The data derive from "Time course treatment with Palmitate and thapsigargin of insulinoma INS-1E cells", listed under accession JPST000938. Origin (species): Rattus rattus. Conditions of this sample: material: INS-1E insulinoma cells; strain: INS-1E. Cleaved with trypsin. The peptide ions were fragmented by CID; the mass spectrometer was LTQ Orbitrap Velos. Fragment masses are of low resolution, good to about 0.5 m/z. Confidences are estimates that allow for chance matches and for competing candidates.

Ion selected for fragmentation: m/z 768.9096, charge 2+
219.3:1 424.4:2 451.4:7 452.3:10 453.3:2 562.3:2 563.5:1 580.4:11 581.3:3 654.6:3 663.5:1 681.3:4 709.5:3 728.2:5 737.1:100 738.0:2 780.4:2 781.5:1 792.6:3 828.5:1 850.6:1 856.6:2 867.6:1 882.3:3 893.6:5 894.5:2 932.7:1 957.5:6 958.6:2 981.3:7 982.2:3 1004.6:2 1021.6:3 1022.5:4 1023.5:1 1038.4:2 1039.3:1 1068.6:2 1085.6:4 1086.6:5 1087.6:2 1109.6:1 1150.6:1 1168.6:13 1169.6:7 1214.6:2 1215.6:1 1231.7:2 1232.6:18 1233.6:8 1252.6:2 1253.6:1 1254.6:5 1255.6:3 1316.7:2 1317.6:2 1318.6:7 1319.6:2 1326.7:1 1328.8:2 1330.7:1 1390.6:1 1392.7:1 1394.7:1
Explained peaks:
580.4,b2 or y2
452.3,b1
451.4,y1
1086.6,b6
1085.6,y6
681.3,b3
709.5,y3
1087.6,b6 isotope
424.4,a1
453.3,b1 isotope
828.5,b4
Putative peptide: [iTRAQ8plex]-FQTM[Oxidation]EEK[iTRAQ8plex]
Conf.: 0.90
Calculated monoisotopic mass: 1535.8115 Da
Precursor error: -4.5 ppm
Intensity explained: 16%
Backbone bonds with an ion: 4 of 6
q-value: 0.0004
From protein: Large ribosomal subunit protein uL3 (Rpl3, P21531)
Position in protein: 379-385
Neutral mass: 1535.805 Da
Order not shown by the fragments: Q2-T3